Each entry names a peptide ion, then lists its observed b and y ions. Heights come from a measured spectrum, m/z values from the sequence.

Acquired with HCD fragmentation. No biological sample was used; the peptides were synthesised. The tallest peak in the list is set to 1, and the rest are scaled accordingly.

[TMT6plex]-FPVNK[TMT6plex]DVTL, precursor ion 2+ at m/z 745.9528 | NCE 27
233.150	0.01 "y2"
377.239	1.00 "b1"
474.291	0.02 "b2"
522.834	0.07 "b5 2+"
557.837	0.15 "y8 2+"
573.360	0.06 "b3"
580.347	0.93 "b6 2+"
629.882	0.45 "b7 2+"
680.405	0.40 "b8 2+"
687.403	0.02 "b4"
804.503	0.03 "y5"
918.546	0.06 "y6"
1017.614	0.02 "y7"
1114.667	0.62 "y8"

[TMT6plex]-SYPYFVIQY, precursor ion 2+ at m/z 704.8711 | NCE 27
182.081	0.03 "y1"
310.140	0.14 "y2"
317.202	0.01 "b1"
423.224	0.05 "y3"
480.266	0.09 "b2"
740.382	0.29 "b4"
887.450	0.78 "b5"
986.518	1.00 "b6"
1099.603	0.52 "b7"
1227.661	0.02 "b8"

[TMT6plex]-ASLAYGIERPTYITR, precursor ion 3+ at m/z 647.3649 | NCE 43
175.119	1.00 "y1"
276.167	0.08 "y2"
301.207	0.21 "b1"
375.711	0.02 "y6 2+"
388.239	0.33 "b2"
389.251	0.09 "y3"
453.761	0.12 "y7 2+"
501.323	0.47 "b3"
518.283	0.04 "y8 2+"
552.314	0.08 "y4"
572.361	0.72 "b4"
574.825	0.02 "y9 2+"
595.840	0.08 "b9 2+"
603.336	0.04 "y10 2+"
653.362	0.10 "y5"
684.867	0.03 "y11 2+"
694.890	0.11 "b11 2+"
720.386	0.05 "y12 2+"
735.424	0.15 "b5"
750.414	0.49 "y6"
776.422	0.10 "b12 2+"
776.928	0.08 "y13 2+"
792.445	0.41 "b6"
820.444	0.04 "y14 2+"
832.964	0.02 "b13 2+"
883.488	0.03 "b14 2+"
905.529	0.06 "b7"
906.516	0.04 "y7"
1034.572	0.05 "b8"
1035.558	0.04 "y8"
1190.673	0.03 "b9"

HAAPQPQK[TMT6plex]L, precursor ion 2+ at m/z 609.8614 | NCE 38
209.103	0.79 "b2"
280.140	0.33 "b3"
357.739	0.08 "y4 2+"
470.295	0.04 "y6 2+"
489.360	0.12 "y2"
505.252	0.07 "b5"
505.813	0.03 "y7 2+"
617.418	0.04 "y3"
714.471	1.00 "y4"
842.530	0.04 "y5"
939.582	0.53 "y6"
1010.620	0.22 "y7"
1081.657	0.05 "y8"

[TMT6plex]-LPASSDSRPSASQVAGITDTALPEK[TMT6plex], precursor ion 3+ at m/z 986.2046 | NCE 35
301.689	0.03 "y3 2+"
343.254	0.74 "b1"
376.276	0.34 "y1"
505.318	0.05 "y2"
511.344	0.03 "b3"
522.288	0.05 "b8 2+"
598.376	0.03 "b4"
602.371	1.00 "y3"
715.455	0.18 "y4"
757.394	0.08 "b13 2+"
786.492	0.08 "y5"
800.435	0.29 "b6"
806.928	0.05 "b14 2+"
842.447	0.08 "b15 2+"
870.958	0.13 "b16 2+"
887.540	0.21 "y6"
927.500	0.11 "b17 2+"
978.023	0.05 "b18 2+"
1002.567	0.08 "y7"
1035.537	0.26 "b19 2+"
1043.568	0.03 "b8"
1079.089	0.37 "y19 2+"
1086.061	0.11 "b20 2+"
1103.615	0.11 "y8"
1121.579	0.18 "b21 2+"
1178.121	0.11 "b22 2+"
1223.635	0.03 "y22 2+"
1273.720	0.08 "y10"
1298.690	0.05 "b11"
1307.680	0.45 "y24 2+"
1344.757	0.05 "y11"

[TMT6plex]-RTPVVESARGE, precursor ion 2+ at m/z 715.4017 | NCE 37
148.060	0.03 "y1"
205.082	0.08 "y2"
361.183	0.06 "y3"
386.271	0.46 "b1"
391.758	0.06 "b5 2+"
432.220	0.08 "y4"
456.279	0.17 "b6 2+"
487.319	0.06 "b2"
499.795	0.13 "b7 2+"
519.252	0.55 "y5"
535.314	0.07 "b8 2+"
613.364	0.42 "b9 2+"
641.875	0.13 "b10 2+"
648.295	0.09 "y6"
683.440	0.09 "b4"
747.363	0.10 "y7"
782.509	0.12 "b5"
846.432	0.07 "y8"
911.551	0.39 "b6"
943.484	1.00 "y9"
998.583	0.08 "b7"
1044.532	0.84 "y10"
1069.620	0.15 "b8"

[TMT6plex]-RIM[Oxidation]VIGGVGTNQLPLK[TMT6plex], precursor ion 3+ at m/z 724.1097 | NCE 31
293.710	0.16 "y3 2+"
350.252	0.03 "y4 2+"
376.276	0.17 "y1"
429.775	0.01 "b5 2+"
489.360	0.07 "y2"
536.331	0.02 "b8 2+"
564.842	0.02 "b9 2+"
586.413	1.00 "y3"
615.366	0.04 "b10 2+"
672.387	0.12 "b11 2+"
699.497	0.13 "y4"
713.435	0.02 "y12 2+"
736.416	0.53 "b12 2+"
792.958	0.28 "b13 2+"
827.555	0.03 "y5"
858.543	0.02 "b5"
941.598	0.02 "y6"
1071.655	0.03 "b8"
1099.667	0.02 "y8"
1128.676	0.02 "b9"
1229.724	0.02 "b10"
1343.767	0.03 "b11"
1471.825	0.02 "b12"
1584.909	0.03 "b13"

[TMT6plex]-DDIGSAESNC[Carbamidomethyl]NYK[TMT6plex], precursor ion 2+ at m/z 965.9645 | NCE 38
345.197	0.27 "b1"
376.276	0.29 "y1"
460.224	1.00 "b2"
539.339	0.18 "y2"
573.308	0.16 "b3"
630.330	0.13 "b4"
653.382	0.08 "y3"
717.362	0.17 "b5"
788.399	0.11 "b6"
813.413	0.06 "y4"
917.441	0.13 "b7"
927.456	0.06 "y5"
1004.473	0.05 "b8"
1014.488	0.07 "y6"
1118.516	0.05 "b9"
1143.530	0.03 "y7"
1214.567	0.02 "y8"
1358.621	0.02 "y10"
1392.590	0.02 "b11"

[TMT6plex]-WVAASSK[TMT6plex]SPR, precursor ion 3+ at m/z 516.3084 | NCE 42
175.119	0.60 "y1"
272.172	0.46 "y2"
358.734	0.05 "y4 2+"
359.204	0.21 "y3"
402.250	0.11 "y5 2+"
416.250	1.00 "b1"
445.766	0.10 "y6 2+"
481.285	0.14 "y7 2+"
515.318	0.92 "b2"
516.804	0.49 "y8 2+"
566.338	0.73 "y9 2+"
586.355	0.71 "b3"
594.861	0.44 "b7 2+"
638.377	0.31 "b8 2+"
657.392	0.33 "b4"
686.903	0.18 "b9 2+"
716.462	0.04 "y4"
744.424	0.12 "b5"
803.494	0.09 "y5"
831.456	0.05 "b6"
890.526	0.14 "y6"
961.563	0.17 "y7"
1032.600	0.36 "y8"
1131.668	0.22 "y9"

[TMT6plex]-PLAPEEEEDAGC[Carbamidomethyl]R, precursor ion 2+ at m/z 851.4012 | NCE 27
175.119	0.10 "y1"
335.150	0.01 "y2"
392.171	0.04 "y3"
440.307	0.35 "b2"
463.208	1.00 "y4"
511.344	0.83 "b3"
578.235	0.09 "y5"
596.233	0.01 "y10 2+"
707.278	0.07 "y6"
737.440	0.07 "b5"
836.320	0.06 "y7"
866.482	0.07 "b6"
965.363	0.05 "y8"
995.525	0.05 "b7"
1124.567	0.04 "b8"
1191.458	0.31 "y10"
1239.594	0.25 "b9"
1262.495	0.09 "y11"
1367.653	0.01 "b11"
1375.579	0.02 "y12"
1527.683	0.02 "b12"